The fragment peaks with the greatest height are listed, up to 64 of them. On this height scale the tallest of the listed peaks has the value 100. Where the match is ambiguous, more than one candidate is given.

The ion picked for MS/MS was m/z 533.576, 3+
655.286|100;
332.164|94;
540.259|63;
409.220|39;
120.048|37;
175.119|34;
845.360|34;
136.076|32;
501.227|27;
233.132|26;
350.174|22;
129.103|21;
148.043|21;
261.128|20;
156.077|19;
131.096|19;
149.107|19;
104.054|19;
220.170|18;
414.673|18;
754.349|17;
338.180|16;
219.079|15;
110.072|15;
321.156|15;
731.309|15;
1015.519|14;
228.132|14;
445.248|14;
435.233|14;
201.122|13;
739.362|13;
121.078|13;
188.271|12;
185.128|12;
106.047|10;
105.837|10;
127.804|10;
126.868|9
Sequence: VGKDDTDNVDMAYR - 99%
Modified residues: none
Matched intensity: 45%
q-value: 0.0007
Organism: Physcomitrium patens
Measured neutral mass: 1597.706 Da
Marked peaks: y1 175.119, y2 338.180, y3 409.220, y4 540.259, y5 655.286, y6 754.349, b7 731.309, b8 845.360, y2-NH3 321.156, b8-NH3++ 414.673, a2 129.103, immonium M 104.054, immonium Y 136.076

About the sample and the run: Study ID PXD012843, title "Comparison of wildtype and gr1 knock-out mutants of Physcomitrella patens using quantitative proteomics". The sample originates from Physcomitrium patens. Experimental condition: material: protonema; treatment: high light; time: 1 h; mixed genotypes: wild type background (plastid roGFP2 sensor line) and gr1 knockout. Digestion was done with trypsin. How were the spectra acquired? On Q Exactive, using HCD.